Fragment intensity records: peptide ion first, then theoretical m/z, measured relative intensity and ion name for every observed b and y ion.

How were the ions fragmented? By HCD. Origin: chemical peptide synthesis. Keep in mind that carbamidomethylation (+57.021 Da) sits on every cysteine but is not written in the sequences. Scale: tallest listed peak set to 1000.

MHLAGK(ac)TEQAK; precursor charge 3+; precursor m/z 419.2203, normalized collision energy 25
874.463 : 20 [y8]
803.426 : 20 [y7]
781.403 : 20 [b7]
680.355 : 180 [b6]
576.299 : 1000 [y5]
562.807 : 30 [y10++]
510.249 : 120 [b5]
494.277 : 10 [y9++]
475.251 : 370 [y4]
453.228 : 190 [b4]
391.205 : 90 [b7++]
382.191 : 330 [b3]
373.706 : 60 [y6++]
346.208 : 130 [y3]
340.681 : 110 [b6++]
288.653 : 90 [y5++]
269.107 : 390 [b2]
218.150 : 100 [y2]
147.113 : 100 [y1]

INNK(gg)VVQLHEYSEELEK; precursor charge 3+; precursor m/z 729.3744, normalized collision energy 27
1503.733 : 80 [y12]
1404.664 : 110 [y11]
1276.606 : 130 [y10]
1163.521 : 300 [y9]
1037.016 : 390 [y16++]
1026.463 : 320 [y8]
1020.505 : 90 [b16++]
979.995 : 690 [y15++]
955.984 : 100 [b15++]
922.973 : 440 [y14++]
899.442 : 160 [b14++]
897.420 : 360 [y7]
801.904 : 1000 [y13++]
782.452 : 100 [b6]
752.370 : 720 [y12++]
734.357 : 100 [y6]
702.836 : 350 [y11++]
683.383 : 190 [b5]
638.806 : 170 [y10++]
584.315 : 150 [b4]
582.264 : 360 [y9++]
580.830 : 80 [b9++]
518.282 : 80 [y4]
342.177 : 50 [b3]
276.155 : 140 [y2]
228.134 : 360 [b2]
147.113 : 370 [y1]

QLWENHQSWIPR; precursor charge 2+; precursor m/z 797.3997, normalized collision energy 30
1352.649 : 342 [y10]
1166.570 : 354 [y9]
1037.528 : 354 [y8]
936.432 : 24 [b7]
923.485 : 366 [y7]
808.374 : 73 [b6]
786.426 : 549 [y6]
733.370 : 85 [y11++]
676.828 : 354 [y10++]
658.367 : 476 [y5]
583.789 : 73 [y9++]
571.335 : 183 [y4]
557.272 : 37 [b4]
519.267 : 146 [y8++]
462.246 : 98 [y7++]
428.229 : 98 [b3]
385.256 : 268 [y3]
272.172 : 1000 [y2]
242.150 : 195 [b2]
175.119 : 171 [y1]

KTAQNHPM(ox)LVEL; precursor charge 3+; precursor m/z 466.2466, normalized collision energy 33
1037.520 : 20 [b9]
680.347 : 240 [b6]
633.319 : 60 [b11++]
568.798 : 160 [b10++]
543.289 : 10 [b5]
519.263 : 570 [b9++]
462.721 : 1000 [b8++]
429.246 : 50 [b4]
389.204 : 90 [b7++]
340.677 : 50 [b6++]
261.145 : 20 [y2]
230.150 : 30 [b2]
132.102 : 840 [y1]

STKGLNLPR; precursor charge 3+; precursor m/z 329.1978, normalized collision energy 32
669.404 : 240 [y6]
612.383 : 50 [y5]
601.330 : 70 [b6]
499.299 : 110 [y4]
487.287 : 70 [b5]
399.253 : 20 [y7++]
385.256 : 160 [y3]
374.203 : 80 [b4]
317.182 : 20 [b3]
272.172 : 1000 [y2]
189.087 : 30 [b2]
175.119 : 680 [y1]
136.589 : 50 [y2++]

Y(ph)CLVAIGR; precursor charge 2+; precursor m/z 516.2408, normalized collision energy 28
800.341 : 10 [b6]
788.445 : 60 [y7]
687.257 : 50 [b5]
628.414 : 830 [y6]
616.220 : 60 [b4]
517.152 : 260 [b3]
515.330 : 820 [y5]
416.262 : 1000 [y4]
404.068 : 550 [b2]
394.726 : 40 [y7++]
345.224 : 220 [y3]
232.140 : 410 [y2]
175.119 : 80 [y1]

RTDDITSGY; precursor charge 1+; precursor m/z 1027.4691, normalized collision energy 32
846.395 : 60 [b8]
789.374 : 40 [b7]
702.342 : 50 [b6]
601.294 : 70 [b5]
488.210 : 1000 [b4]
373.183 : 450 [b3]
258.156 : 50 [b2]

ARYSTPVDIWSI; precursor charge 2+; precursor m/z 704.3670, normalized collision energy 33
1276.632 : 10 [b11]
1189.600 : 100 [b10]
1003.521 : 450 [b9]
890.437 : 1000 [b8]
775.410 : 80 [b7]
638.820 : 30 [b11++]
595.304 : 70 [b10++]
579.289 : 120 [b5]
502.264 : 10 [b9++]
478.241 : 10 [b4]
445.722 : 50 [b8++]
405.213 : 30 [y3]
338.674 : 40 [b6++]
219.134 : 170 [y2]
132.102 : 60 [y1]

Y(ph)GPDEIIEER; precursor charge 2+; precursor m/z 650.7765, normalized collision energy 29
1057.516 : 90 [y9]
1000.495 : 150 [y8]
903.442 : 290 [y7]
868.349 : 40 [b7]
788.415 : 380 [y6]
755.265 : 140 [b6]
659.372 : 520 [y5]
642.181 : 150 [b5]
546.288 : 760 [y4]
529.262 : 190 [y9++]
513.138 : 120 [b4]
500.751 : 1000 [y8++]
433.204 : 470 [y3]
304.162 : 210 [y2]
175.119 : 160 [y1]

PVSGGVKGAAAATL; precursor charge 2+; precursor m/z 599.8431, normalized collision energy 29
1101.626 : 70 [y13]
1067.584 : 110 [b13]
1002.558 : 590 [y12]
966.537 : 630 [b12]
915.526 : 70 [y11]
895.500 : 270 [b11]
858.504 : 30 [y10]
824.462 : 150 [b10]
753.425 : 80 [b9]
702.414 : 50 [y8]
682.388 : 20 [b8]
625.367 : 80 [b7]
574.320 : 10 [y7]
534.296 : 380 [b13++]
497.272 : 230 [b6]
483.772 : 480 [b12++]
448.253 : 260 [b11++]
446.261 : 10 [y5]
412.735 : 50 [b10++]
398.203 : 60 [b5]
377.216 : 10 [b9++]
341.182 : 40 [b4]
304.187 : 60 [y3]
284.160 : 150 [b3]
233.150 : 1000 [y2]
197.128 : 700 [b2]
132.102 : 170 [y1]

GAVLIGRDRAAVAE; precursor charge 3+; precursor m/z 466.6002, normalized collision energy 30
782.452 : 10 [b8]
635.367 : 750 [y12++]
616.341 : 20 [y6]
590.352 : 360 [b12++]
585.833 : 1000 [y11++]
529.291 : 390 [y10++]
505.299 : 20 [b10++]
472.749 : 100 [y9++]
469.780 : 30 [b9++]
341.218 : 30 [b4]
228.134 : 140 [b3]
219.098 : 20 [y2]
129.066 : 90 [b2]

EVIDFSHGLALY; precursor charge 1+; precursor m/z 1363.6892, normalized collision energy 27
1182.615 : 840 [b11]
1135.578 : 70 [y10]
1069.531 : 1000 [b10]
1022.494 : 110 [y9]
998.494 : 740 [b9]
907.467 : 160 [y8]
885.410 : 430 [b8]
828.389 : 280 [b7]
760.399 : 160 [y7]
691.330 : 60 [b6]
673.367 : 310 [y6]
604.298 : 30 [b5]
457.229 : 40 [b4]
229.118 : 20 [b2]